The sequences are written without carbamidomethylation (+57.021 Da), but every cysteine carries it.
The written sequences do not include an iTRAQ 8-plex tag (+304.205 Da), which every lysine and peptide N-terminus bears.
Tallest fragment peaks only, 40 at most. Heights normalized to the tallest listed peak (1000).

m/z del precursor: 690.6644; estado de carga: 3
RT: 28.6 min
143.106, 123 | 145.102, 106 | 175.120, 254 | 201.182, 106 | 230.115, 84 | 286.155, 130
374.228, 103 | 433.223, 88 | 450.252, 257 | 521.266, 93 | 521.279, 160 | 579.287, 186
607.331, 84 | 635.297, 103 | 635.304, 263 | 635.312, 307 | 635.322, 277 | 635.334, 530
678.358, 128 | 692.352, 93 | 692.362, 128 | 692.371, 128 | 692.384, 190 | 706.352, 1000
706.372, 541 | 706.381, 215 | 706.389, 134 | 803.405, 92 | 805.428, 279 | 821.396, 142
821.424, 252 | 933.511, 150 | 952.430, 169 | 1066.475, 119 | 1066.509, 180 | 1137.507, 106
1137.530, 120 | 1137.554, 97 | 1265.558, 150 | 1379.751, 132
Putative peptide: SENAVQANMELEFQR
Posterior probability: 0.99
Modifications: only the fixed ones; Precursor neutral mass: 2068.971 Da; Order taken from the database: S1-E2, N8-M9, F13-Q14
Peak identities:
* 175.120 = y1
* 286.155 = y2-NH3
* 433.223 = y3-NH3
* 450.252 = y3
* 521.279 = b2
* 579.287 = y4
* 607.331 = a3
* 635.334 = b3
* 692.371 = y5
* 706.372 = b4
* 803.405 = y6-H2O
* 805.428 = b5
* 821.424 = y6
* 933.511 = b6
* 1066.509 = y8
* 1137.530 = y9

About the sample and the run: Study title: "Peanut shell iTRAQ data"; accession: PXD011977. The sample was taken from Arachis hypogaea. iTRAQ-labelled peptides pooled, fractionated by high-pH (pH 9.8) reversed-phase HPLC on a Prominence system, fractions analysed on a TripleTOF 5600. Sample conditions: run type: fraction series; material: shell; extract: high-pH reversed-phase peptide fraction; itraq channels: mixed treatment conditions. The proteins were cleaved with trypsin. Mass spectrometer used: TripleTOF 5600.